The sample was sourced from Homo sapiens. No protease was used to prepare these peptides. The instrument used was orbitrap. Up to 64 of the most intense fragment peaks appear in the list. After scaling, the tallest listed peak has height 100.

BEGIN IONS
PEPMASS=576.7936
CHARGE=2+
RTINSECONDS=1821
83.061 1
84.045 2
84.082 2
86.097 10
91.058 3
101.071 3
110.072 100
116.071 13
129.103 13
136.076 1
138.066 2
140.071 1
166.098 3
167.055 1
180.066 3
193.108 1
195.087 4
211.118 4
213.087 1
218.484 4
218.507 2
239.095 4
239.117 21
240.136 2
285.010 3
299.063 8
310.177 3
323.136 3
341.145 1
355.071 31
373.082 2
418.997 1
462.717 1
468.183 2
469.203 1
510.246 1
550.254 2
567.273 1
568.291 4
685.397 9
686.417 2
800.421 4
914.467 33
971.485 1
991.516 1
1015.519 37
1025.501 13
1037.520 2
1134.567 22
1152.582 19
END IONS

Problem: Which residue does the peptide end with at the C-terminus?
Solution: P, proline.

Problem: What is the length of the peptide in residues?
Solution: Length: 10 residues.

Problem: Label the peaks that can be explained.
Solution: imm Q-NH3 (84.045), imm L/I (86.097), imm Q (101.071), imm H (110.072), y1 (116.071), a2 (211.118), b2 (239.117), b8²⁺ (462.717), b4 (468.183), b9-H2O²⁺ (510.246), y6 (685.397), y7 (800.421), y8 (914.467), y9 (1015.519), b9 (1037.520), p (1152.582)

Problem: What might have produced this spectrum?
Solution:
1. HTNDQARTLP, very high